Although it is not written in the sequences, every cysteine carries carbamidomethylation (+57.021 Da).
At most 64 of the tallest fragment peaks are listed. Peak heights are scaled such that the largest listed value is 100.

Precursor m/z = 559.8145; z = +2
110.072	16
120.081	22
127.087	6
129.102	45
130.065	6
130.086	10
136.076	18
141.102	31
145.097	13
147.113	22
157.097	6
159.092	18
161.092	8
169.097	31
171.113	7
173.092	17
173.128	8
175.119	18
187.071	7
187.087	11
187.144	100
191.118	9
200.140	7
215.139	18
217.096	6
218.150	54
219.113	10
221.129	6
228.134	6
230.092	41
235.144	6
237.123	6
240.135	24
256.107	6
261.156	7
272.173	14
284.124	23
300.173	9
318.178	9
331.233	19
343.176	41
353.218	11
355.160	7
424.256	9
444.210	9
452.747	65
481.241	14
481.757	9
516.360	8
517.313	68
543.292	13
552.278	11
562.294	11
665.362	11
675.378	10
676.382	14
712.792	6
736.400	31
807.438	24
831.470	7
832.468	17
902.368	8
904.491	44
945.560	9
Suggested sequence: TIPAALAYGNK
Confidence: firm, 99%
Next best: n/a
Modifications: none | Chemical formula: C51H83N13O15 | Monoisotopic mass: 1117.6132 Da | Mass error: +1.2 ppm | Cleavages seen: 9 of 10 | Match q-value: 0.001 | Measured neutral mass: 1117.614 Da | Cleavage: one end was not made by the enzyme
Annotation: 187.144 (a2), 452.747 (y9(2+)), 129.102 (y1-18), 904.491 (y9), 736.400 (y7), 807.438 (y8), 240.135 (PAA internal), 147.113 (y1), 215.139 (b2), 136.076 (Y immonium), 481.241 (y4), 552.278 (y5), 353.218 (IPAA internal), 665.362 (y6), 130.086 (y1-17), 318.178 (y3), 424.256 (PAALA internal), 261.156 (y2)

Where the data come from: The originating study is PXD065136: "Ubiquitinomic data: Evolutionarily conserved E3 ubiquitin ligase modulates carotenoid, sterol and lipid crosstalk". This sample is of Phaffia rhodozyma origin. Sample details: strain: CBS 6938; genotype: wild type; material: cells; time: 12 h culture; extract: K-ε-GG ubiquitin remnant peptide enrichment. Enzymatic digestion was performed using trypsin. The peptide ions were fragmented by HCD; the mass spectrometer was Q Exactive HF-X.